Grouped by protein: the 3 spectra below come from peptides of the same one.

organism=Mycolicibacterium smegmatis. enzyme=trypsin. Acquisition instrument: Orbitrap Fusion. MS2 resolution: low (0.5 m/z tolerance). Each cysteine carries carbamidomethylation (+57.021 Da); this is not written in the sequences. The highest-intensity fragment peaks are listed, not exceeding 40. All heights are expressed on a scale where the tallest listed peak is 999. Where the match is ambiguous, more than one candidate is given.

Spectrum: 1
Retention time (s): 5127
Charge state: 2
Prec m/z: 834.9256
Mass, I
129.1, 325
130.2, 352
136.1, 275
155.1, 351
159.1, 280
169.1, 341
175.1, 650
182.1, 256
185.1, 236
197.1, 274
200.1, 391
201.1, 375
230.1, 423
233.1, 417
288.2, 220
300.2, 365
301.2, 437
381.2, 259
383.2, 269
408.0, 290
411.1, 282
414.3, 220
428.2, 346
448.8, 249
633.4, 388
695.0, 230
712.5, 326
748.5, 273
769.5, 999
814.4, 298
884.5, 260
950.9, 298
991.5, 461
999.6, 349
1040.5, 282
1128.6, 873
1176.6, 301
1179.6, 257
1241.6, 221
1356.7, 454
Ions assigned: y1 (175.1); y2 (288.2); y6 (712.5); y7 (769.5); y8 (884.5); y9 (999.6); y10 (1128.6); y11 (1241.6); y12 (1356.7); b2 (200.1); b4 (428.2); b2-H2O (182.1); b4-NH3 (411.1)
Sequence: QAIDLEDDGPDLVLR
Est. probability: 0.99

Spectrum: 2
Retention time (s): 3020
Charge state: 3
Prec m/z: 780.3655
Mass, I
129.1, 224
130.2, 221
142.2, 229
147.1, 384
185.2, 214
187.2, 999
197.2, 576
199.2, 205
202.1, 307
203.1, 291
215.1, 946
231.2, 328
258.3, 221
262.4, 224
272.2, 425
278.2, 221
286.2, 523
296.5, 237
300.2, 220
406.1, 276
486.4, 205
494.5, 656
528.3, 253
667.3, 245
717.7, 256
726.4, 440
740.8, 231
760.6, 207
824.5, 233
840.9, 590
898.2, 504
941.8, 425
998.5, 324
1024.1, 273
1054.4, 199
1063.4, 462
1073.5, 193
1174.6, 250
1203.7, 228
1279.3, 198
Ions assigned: y1 (147.1); y3 (406.1); y8(2+) (494.5); y10 (1203.7); y12(2+) (726.4); y14(2+) (840.9); y15(2+) (898.2); y16(2+) (941.8); y17(2+) (998.5); y18(2+) (1063.4); b2 (215.1); y1-H2O (129.1); y2-NH3 (258.3); b5-NH3 (528.3); b18-H2O(2+) (1024.1); a2 (187.2); y18-NH3(2+) or y18-H2O(2+) (1054.4)
Sequence: LTENSDLDFTTDARPEQMQK
Est. probability: 0.99

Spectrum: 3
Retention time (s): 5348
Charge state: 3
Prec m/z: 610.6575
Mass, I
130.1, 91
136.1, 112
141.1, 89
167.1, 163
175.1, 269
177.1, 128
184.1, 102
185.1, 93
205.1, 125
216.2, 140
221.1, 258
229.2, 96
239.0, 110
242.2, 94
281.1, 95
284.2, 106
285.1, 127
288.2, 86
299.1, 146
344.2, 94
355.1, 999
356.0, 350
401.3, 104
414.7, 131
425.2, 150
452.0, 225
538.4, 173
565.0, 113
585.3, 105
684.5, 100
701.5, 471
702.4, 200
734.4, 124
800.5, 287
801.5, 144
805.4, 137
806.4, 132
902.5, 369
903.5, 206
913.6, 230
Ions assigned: y1 (175.1); y2 (288.2); y3 (425.2); y4 (538.4); y5 (701.5); y6 (800.5); y7 (913.6); y9(2+) (565.0); y5-NH3 (684.5); b2-H2O (242.2); b5-H2O (585.3); immonium Y (136.1); y6+i (801.5)
Sequence: QMVEDVSQLVYLHLR
Est. probability: 0.99

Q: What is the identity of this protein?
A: Poly(A) polymerase PcnA (pcnB, I7GBZ5).

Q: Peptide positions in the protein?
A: LTENSDLDFTTDARPEQMQK (54-73), QAIDLEDDGPDLVLR (280-294), QMVEDVSQLVYLHLR (341-355).

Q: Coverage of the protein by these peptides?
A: In residues: 50 of 480, or 10%.